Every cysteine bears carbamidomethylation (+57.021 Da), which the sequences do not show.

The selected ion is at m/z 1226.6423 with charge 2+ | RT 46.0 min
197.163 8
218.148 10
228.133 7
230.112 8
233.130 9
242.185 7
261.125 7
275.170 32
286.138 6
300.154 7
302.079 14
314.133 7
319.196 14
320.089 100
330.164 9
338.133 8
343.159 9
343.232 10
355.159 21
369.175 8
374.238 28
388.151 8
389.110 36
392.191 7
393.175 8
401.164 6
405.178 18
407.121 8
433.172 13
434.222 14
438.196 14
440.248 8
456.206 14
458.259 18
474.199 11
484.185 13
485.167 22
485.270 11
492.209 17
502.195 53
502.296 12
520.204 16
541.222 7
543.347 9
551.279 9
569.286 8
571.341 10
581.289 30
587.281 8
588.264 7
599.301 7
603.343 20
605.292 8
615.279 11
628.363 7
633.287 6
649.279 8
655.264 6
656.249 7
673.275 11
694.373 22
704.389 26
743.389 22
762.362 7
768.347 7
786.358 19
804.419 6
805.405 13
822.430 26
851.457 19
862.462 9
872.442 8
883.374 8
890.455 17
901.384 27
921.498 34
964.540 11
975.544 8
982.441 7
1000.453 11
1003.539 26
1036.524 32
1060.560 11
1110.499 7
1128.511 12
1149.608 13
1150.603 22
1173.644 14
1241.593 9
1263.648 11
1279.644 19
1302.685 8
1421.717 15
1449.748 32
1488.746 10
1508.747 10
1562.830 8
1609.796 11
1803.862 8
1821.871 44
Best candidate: KLTDLGDFIGIEGELFTTQVGAK, firm, 99%
Modifications: none; Chemical formula: C111H178N26O36; Calculated mass: 2451.2897 Da; Matched intensity: 33%; Bonds covered: 19 of 22; Protein's organism: Flavobacterium johnsoniae; Observed mass: 2451.270 Da
Interpreted peaks: 275.170 (y3), 1449.748 (y14), 374.238 (y4), 704.389 (y7), 1003.539 (b9), 743.389 (b7), 1150.603 (y11), 603.343 (y6), 851.457 (y8), 1279.644 (y12), 458.259 (b4), 890.455 (b8), 1173.644 (b11), 502.296 (y5), 1060.560 (b10), 964.540 (y9), 485.270 (y5-NH3), 571.341 (b5), 218.148 (y2), 1488.746 (b14), 343.232 (b3), 330.164 (int. LTD), 862.462 (a8), 543.347 (a5), 1562.830 (y15), 440.248 (b4-H2O), 975.544 (a9), 1302.685 (b12), 872.442 (b8-H2O), 242.185 (b2), 228.133 (int. VGA), 628.363 (b6), 300.154 (int. GIE), 401.164 (int. DLGD), 286.138 (int. DLG)

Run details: Material from Flavobacterium johnsoniae UW101 was analysed. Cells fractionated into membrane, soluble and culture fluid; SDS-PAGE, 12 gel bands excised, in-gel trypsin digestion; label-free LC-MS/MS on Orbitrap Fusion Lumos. The peptides result from digestion with trypsin. Instrument used: Orbitrap Fusion Lumos.